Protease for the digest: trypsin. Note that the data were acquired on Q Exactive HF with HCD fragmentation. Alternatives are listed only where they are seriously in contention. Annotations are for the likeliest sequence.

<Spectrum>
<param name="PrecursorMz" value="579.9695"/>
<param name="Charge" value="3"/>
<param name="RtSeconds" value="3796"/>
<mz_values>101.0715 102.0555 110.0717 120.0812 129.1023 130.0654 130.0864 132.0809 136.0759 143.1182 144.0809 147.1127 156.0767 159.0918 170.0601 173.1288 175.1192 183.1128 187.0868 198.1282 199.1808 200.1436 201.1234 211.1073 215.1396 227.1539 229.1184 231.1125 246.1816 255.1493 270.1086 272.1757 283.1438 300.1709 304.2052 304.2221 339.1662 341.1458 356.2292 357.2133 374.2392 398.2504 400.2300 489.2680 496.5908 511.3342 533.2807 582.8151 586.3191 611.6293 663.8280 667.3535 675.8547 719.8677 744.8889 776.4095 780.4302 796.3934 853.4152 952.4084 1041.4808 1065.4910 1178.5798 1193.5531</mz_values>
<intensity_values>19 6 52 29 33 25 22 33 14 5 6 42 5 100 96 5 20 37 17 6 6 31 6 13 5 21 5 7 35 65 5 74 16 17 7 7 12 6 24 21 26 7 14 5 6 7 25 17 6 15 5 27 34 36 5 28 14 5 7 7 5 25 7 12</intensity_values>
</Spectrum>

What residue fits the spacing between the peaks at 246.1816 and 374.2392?
Observed difference: 128.0576. Matching residue: glutamine (Q). Residue mass: 128.0586.

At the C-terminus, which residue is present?
K, that is, lysine.

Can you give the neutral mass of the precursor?
1736.887 Da [(m/z − 1.00728) × 3].

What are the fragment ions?
y1 +K: 147.1127
y2 +V: 246.1816
y3 +Q: 374.2392
y4 +D: 489.2680
y5 +P: 586.3191
y10: 1041.4808
y13^2 +LQR: 719.8677
y14^2 +L: 776.4095
b2 +WL: 300.1709
b14^2: 796.3934
y1-H2O: 129.1023
y1-NH3: 130.0864
y3-H2O: 356.2292
y3-NH3: 357.2133
a2: 272.1757
int(PGD): 270.1086
int(PDQ): 341.1458
int(LQR): 398.2504
int(LLQR): 511.3342
immonium Q: 101.0715
immonium E: 102.0555
immonium W: 159.0918

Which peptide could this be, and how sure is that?
WLLQRPGDEGPDQVK, probability 99%

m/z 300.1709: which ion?
m/z 300.1709 corresponds to b2, i.e. the first 2 residues (WL), charge 1+.

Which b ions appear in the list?
b2 and b14.